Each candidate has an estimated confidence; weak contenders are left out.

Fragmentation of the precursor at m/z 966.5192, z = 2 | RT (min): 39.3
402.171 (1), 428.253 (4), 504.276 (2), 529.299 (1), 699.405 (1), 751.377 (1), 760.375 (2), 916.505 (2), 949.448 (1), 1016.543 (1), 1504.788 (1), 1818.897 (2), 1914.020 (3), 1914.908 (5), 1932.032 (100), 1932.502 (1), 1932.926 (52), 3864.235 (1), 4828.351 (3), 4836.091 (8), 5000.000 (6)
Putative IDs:
1. YQQQVLRPGYGLTPSPK, 90%
PTMs: none | Error: -1.4 ppm | Explained intensity: 55% | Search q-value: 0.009 | Order not fixed by the main ion series: Y1-R7, P8-Y10, G11-L12, P14-K17
Labelled peaks: 1932.032 = precursor; 428.253 = y4; 916.505 = b7; 1016.543 = y10; 529.299 = y5; 1504.788 = b13; 699.405 = y7

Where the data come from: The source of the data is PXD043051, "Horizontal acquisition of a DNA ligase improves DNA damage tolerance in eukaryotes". Sample source (organism): Adineta vaga. The sample: material: whole animal soluble protein extract. The peptides come from proteins digested with trypsin. The experiment used timsTOF Pro as its mass spectrometer.